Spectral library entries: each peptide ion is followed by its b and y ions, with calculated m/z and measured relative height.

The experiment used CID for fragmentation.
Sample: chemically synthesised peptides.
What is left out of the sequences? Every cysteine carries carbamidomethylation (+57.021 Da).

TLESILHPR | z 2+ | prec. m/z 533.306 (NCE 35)
175.119,7.0% [y1];215.139,25.0% [b2];272.172,71.0% [y2];318.203,1.0% [y5^2];344.182,13.0% [b3];361.719,7.0% [y6^2];397.724,9.0% [b7^2];409.231,89.0% [y3];
426.240,64.0% [y7^2];431.214,10.0% [b4];482.782,15.0% [y8^2];522.315,96.0% [y4];544.298,8.0% [b5];635.399,22.0% [y5];657.382,13.0% [b6];722.431,69.0% [y6];
794.441,63.0% [b7];851.473,100.0% [y7];891.493,2.0% [b8]

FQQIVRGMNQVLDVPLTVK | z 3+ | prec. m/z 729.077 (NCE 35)
276.134,11.0% [b2];347.229,2.0% [y3];386.727,1.0% [b6^2];404.193,5.0% [b3];442.776,5.0% [y8^2];517.277,6.0% [b4];537.779,5.0% [b9^2];556.340,3.0% [y10^2];
557.366,22.0% [y5];601.809,44.0% [b10^2];613.361,13.0% [y11^2];616.345,8.0% [b5];651.343,54.0% [b11^2];656.434,16.0% [y6];678.881,3.0% [y12^2];707.885,31.0% [b12^2];
765.398,18.0% [b13^2];771.461,59.0% [y7];772.446,25.0% [b6];785.443,15.0% [y14^2];814.932,19.0% [b14^2];829.468,2.0% [b7];834.977,21.0% [y15^2];863.459,2.0% [b15^2];
884.545,100.0% [y8];891.519,24.0% [y16^2];920.001,2.0% [b16^2];955.548,84.0% [y17^2];960.508,8.0% [b8];970.525,5.0% [b17^2];983.614,19.0% [y9];1019.578,3.0% [y18^2];
1074.551,3.0% [b9];1111.672,2.0% [y10];1202.610,3.0% [b10];1225.715,3.0% [y11];1301.678,1.0% [b11]

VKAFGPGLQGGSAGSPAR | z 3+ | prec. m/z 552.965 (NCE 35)
175.119,2.0% [y1];228.171,8.0% [b2];299.208,3.0% [b3];300.679,1.0% [b6^2];323.169,3.0% [y7^2];343.209,24.0% [y3];351.680,1.0% [y8^2];380.191,3.0% [y9^2];
385.732,4.0% [b8^2];430.241,19.0% [y4];444.220,18.0% [y10^2];446.276,13.0% [b4];449.761,22.0% [b9^2];478.272,6.0% [b10^2];487.262,100.0% [y5];500.762,8.0% [y11^2];
503.298,13.0% [b5];506.782,11.0% [b11^2];529.273,7.0% [y12^2];558.299,30.0% [y6];577.799,24.0% [y13^2];585.817,20.0% [b13^2];600.350,6.0% [b6];606.310,35.0% [y14^2];
614.328,11.0% [b14^2];645.331,23.0% [y7];657.372,7.0% [b7];679.844,18.0% [y15^2];702.353,17.0% [y8];706.370,24.0% [b16^2];715.363,22.0% [y16^2];741.889,29.0% [b17^2];
759.374,55.0% [y9];770.456,31.0% [b8];779.410,8.0% [y17^2];887.433,5.0% [y10];898.515,12.0% [b9];955.536,3.0% [b10];1012.557,4.0% [b11];1099.589,2.0% [b12]

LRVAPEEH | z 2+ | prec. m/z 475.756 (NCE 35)
156.077,36.0% [y1];220.653,5.0% [b4^2];270.192,5.0% [b2];285.119,21.0% [y2];333.700,1.0% [b6^2];369.261,2.0% [b3];398.222,4.0% [b7^2];414.162,2.0% [y3];
419.214,2.0% [y7^2];440.298,25.0% [b4];511.215,18.0% [y4];537.351,2.0% [b5];582.252,2.0% [y5];666.393,71.0% [b6];681.320,7.0% [y6];795.436,100.0% [b7]

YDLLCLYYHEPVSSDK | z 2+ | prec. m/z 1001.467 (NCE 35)
349.172,4.0% [y3];392.182,12.0% [b3];436.204,20.0% [y4];505.266,8.0% [b4];535.272,3.0% [y5];621.287,2.0% [b9^2];632.325,76.0% [y6];665.296,10.0% [b5];
669.322,2.0% [y11^2];685.808,2.0% [b10^2];734.334,2.0% [b11^2];749.338,23.0% [y12^2];761.368,27.0% [y7];778.380,8.0% [b6];783.869,6.0% [b12^2];805.880,22.0% [y13^2];
862.422,100.0% [y14^2];870.901,5.0% [b14^2];898.427,61.0% [y8];919.935,8.0% [y15^2];928.414,16.0% [b15^2];941.444,18.0% [b7];1061.490,72.0% [y9];1104.507,10.0% [b8];
1224.553,83.0% [y10];1241.566,36.0% [b9];1337.637,46.0% [y11];1370.609,72.0% [b10];1467.661,3.0% [b11];1497.668,38.0% [y12];1566.730,30.0% [b12];1610.752,5.0% [y13];
1653.762,6.0% [b13];1723.836,2.0% [y14];1740.794,6.0% [b14];1855.821,11.0% [b15]

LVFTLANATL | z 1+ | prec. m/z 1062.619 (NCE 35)
461.276,1.0% [b4];489.267,2.0% [y5];574.360,7.0% [b5];602.351,6.0% [y6];645.397,15.0% [b6];759.440,11.0% [b7];830.477,100.0% [b8];931.525,73.0% [b9];
949.535,6.0% [y9]